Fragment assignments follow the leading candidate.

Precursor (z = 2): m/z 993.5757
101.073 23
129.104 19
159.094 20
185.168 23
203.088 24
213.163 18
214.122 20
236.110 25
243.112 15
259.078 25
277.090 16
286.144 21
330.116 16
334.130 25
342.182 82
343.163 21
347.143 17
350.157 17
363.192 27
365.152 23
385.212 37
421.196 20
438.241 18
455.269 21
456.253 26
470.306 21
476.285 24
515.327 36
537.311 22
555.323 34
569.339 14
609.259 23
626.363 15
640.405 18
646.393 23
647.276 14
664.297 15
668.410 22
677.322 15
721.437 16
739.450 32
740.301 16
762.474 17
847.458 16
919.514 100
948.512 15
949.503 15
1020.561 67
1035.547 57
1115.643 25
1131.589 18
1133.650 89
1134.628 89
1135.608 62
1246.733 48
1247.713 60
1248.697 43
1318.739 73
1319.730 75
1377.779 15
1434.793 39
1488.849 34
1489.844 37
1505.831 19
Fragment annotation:
363.192	y3
847.458	y8
948.512	y9
1035.547	y10
1318.739	y13
1488.849	y15
213.163	b2
385.212	b4
555.323	b6
668.410	b7
739.450	b8
129.104	y1-H2O
537.311	b6-H2O
721.437	b8-H2O
185.168	a2
286.144	LN(+0.98)G internal
1489.844	y15 13C
Peptide call: VLN(+0.98)GLGIAIVSTSNGLLTDK 90%
Modified residues: deamidation on N3; Theoretical neutral mass: 1985.1045 Da; Bonds covered: 10 of 19; From protein: Small ribosomal subunit protein uS8 (rpsH, A0A1D2LJB2); Species: Brochothrix thermosphacta; Residues the ladder does not order: V1-L2, N3-G4, I9-V10, S13-L17, T18-K20

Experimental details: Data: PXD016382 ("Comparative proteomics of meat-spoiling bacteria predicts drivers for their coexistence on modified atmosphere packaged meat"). Sample details: material: bacterial cells; medium: meat simulation medium; time: exponential growth phase. The digestion used trypsin. Recorded with HCD fragmentation (instrument: Q Exactive HF-X).